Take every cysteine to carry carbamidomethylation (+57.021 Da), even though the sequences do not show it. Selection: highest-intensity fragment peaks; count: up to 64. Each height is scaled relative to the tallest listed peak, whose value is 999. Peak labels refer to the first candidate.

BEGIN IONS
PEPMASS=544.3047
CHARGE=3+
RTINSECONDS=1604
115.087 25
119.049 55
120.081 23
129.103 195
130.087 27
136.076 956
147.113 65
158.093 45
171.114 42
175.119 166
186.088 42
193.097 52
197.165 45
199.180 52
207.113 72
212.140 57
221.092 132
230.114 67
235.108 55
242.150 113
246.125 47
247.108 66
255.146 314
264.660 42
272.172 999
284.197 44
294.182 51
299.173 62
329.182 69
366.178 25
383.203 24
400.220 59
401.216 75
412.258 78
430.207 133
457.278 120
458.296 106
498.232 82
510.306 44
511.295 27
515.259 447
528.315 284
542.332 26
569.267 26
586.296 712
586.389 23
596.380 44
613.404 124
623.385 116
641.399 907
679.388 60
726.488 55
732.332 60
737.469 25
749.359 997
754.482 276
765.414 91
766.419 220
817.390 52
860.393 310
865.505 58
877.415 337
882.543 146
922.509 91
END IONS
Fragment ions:
| m/z | ion |
|---|---|
| 272.172 | y2 |
| 749.359 | y6 |
| 136.076 | immonium Y |
| 641.399 | b6 |
| 586.296 | y5 |
| 515.259 | y4 |
| 877.415 | y7 |
| 255.146 | y2-NH3 |
| 860.393 | y7-NH3 |
| 528.315 | b5 |
| 754.482 | b7 |
| 175.119 | y1 |
| 882.543 | b8 |
| 430.207 | y7-H2O 2+ |
| 613.404 | a6 |
| 457.278 | b4 |
| 623.385 | b6-H2O |
| 242.150 | internal IQ |
| 498.232 | y4-NH3 |
| 412.258 | internal QVAL |
| 401.216 | y3 |
| 207.113 | internal YA-CO |
| 329.182 | internal TQV |
| 230.114 | internal TQ |
| 299.173 | internal QVA |
| 732.332 | y6-NH3 |
| 400.220 | internal TQVA |
| 212.140 | b2-H2O |
| 726.488 | a7 |
| 235.108 | internal YA |
| 158.093 | y1-NH3 |
| 510.306 | b5-H2O |
| 284.197 | internal VAL |
| 264.660 | b5 2+ |
| 186.088 | internal AN |
| 171.114 | internal VA |
| 569.267 | y5-NH3 |
| 366.178 | y6-H2O 2+ |
| 383.203 | y3-H2O |
Peptide: KTQVALIQYANEPR
Assignment confidence: 99%
PTMs: none | Elemental formula: C72H119N21O22 | Calculated monoisotopic mass: 1629.8839 Da | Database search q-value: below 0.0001 | Protein: Integrin alpha-2 (Itga2, Q62469) | Residues: 205-218 | Protein's organism: Mus musculus | Observed mass: 1629.892 Da | Order not shown by the fragments: K1-V4

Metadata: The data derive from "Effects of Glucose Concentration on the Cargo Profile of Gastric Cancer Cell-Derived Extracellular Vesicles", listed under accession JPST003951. Taxon: Mus musculus. EVs isolated from conditioned media of GAN-KP cells; proteins analysed by LC-MS/MS on a Q Exactive and searched against SwissProt Mus musculus. The sample: strain: GAN-KP gastric cancer cells; material: extracellular vesicles from conditioned medium. Proteolysis was carried out with trypsin. The experiment used Q Exactive as its mass spectrometer.